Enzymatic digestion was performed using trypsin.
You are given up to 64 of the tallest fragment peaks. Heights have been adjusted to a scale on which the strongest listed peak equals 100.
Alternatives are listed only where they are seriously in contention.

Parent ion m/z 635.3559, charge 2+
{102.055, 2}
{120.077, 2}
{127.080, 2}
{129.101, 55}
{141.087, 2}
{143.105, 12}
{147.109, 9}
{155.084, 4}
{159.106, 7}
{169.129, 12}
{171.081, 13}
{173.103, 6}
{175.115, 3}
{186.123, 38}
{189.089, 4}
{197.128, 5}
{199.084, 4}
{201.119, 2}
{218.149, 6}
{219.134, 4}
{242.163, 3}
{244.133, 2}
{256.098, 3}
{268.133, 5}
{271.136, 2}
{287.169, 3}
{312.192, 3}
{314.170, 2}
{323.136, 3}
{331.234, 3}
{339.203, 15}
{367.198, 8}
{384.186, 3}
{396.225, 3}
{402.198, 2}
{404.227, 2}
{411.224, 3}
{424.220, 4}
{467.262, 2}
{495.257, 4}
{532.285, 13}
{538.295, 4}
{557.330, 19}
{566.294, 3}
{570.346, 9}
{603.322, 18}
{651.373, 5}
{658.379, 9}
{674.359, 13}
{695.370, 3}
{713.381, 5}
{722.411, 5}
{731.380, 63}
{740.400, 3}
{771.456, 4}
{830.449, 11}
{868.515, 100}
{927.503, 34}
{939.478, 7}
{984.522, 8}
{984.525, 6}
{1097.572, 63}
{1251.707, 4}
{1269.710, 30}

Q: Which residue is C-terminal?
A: It is lysine (K).

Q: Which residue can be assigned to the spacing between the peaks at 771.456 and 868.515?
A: Delta = 97.059; match: proline (P) (residue mass 97.053).

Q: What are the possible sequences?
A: DTGKPITPELAK
Match confidence: 99%

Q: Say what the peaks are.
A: 102.055: immonium E, 129.101: y1-H2O+, 189.089: a2+, 218.149: y2+, 287.169: internal TGK, 312.192: internal PIT, 314.170: internal ELA, 331.234: y3+, 384.186: b4-H2O+, 402.198: b4+, 411.224: internal PELA, 557.330: y5+, 651.373: internal PITPEL, 658.379: y6+, 695.370: b7-H2O+, 713.381: b7+, 771.456: y7+, 868.515: y8+, 939.478: b9+, 1269.710: p+

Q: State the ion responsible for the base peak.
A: At m/z 868.515: y8+, corresponding to the last 8 residues (PITPELAK), charge 1+.

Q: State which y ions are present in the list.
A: y2, y3, y5, y6, y7 and y8.

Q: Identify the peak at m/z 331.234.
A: Ion y3+ is the peak at m/z 331.234: the last 3 residues (LAK), charge 1+.